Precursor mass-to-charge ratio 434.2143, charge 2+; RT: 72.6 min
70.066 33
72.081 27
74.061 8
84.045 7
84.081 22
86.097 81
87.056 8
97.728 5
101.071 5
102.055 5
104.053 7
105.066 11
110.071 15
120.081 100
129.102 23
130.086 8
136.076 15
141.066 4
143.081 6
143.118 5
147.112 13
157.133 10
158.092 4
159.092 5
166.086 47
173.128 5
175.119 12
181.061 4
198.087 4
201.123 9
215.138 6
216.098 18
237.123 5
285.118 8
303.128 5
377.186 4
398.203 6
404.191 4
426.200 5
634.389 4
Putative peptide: SQSLTNAF, high, 95%
Modifications: none; Error: +0.7 ppm; Bonds covered: 4 of 7; Precursor neutral mass: 866.414 Da; Residues whose order the peaks leave open: S1-Q2, L4-N6
Peak annotations: 166.086 y1, 237.123 y2, 216.098 b2, 303.128 b3, 198.087 b2-H2O, 285.118 b3-H2O, 398.203 b4-H2O, 173.128 internal SL-CO, 201.123 internal SL, 215.138 internal LT, 74.061 imm. T, 84.045 imm. Q-NH3, 86.097 imm. L/I, 87.056 imm. N, 101.071 imm. Q, 120.081 imm. F

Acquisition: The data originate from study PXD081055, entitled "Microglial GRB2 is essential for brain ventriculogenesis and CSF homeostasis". Organism: Mus musculus. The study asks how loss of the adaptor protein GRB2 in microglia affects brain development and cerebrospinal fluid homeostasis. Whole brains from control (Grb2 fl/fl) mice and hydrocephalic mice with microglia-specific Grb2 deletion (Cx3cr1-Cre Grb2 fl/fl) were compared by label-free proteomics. Recorded for this sample: material: whole brain; genotype: wild type (Grb2 fl/fl control). The proteins were cleaved with trypsin. Peptides were fragmented with HCD and the spectra were recorded on Q Exactive Plus.